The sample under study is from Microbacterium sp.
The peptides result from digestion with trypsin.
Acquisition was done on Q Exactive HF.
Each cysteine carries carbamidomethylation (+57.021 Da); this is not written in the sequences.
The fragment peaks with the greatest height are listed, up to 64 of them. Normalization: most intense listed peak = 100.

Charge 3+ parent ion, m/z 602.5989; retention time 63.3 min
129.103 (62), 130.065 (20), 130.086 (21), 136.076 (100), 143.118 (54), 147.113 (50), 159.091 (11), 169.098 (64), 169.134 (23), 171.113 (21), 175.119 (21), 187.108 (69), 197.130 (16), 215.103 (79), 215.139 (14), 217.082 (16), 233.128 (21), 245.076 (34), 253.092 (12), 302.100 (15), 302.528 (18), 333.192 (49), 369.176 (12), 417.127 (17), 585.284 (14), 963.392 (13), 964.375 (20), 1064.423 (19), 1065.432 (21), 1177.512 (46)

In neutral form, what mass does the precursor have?
1804.775 Da, found by subtracting 1.00728 from the m/z and multiplying the difference by 3.

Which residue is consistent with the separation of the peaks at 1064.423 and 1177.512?
The two peaks differ by 113.089; this matches leucine or isoleucine (L/I), residue mass 113.084.

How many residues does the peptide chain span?
Peptide length = 15 residues.

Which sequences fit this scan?
1. VDEDGILTCSMHDWK [confident]

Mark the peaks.
129.103 [y1-H2O]; 130.086 [y1-NH3]; 147.113 [y1]; 159.091 [imm(W)]; 187.108 [a2]; 215.103 [b2]; 302.100 [EDG internal]; 333.192 [y2]; 417.127 [DEDG internal]; 585.284 [y4]; 963.392 [y7]; 1064.423 [y8]; 1065.432 [y8 13C]; 1177.512 [y9]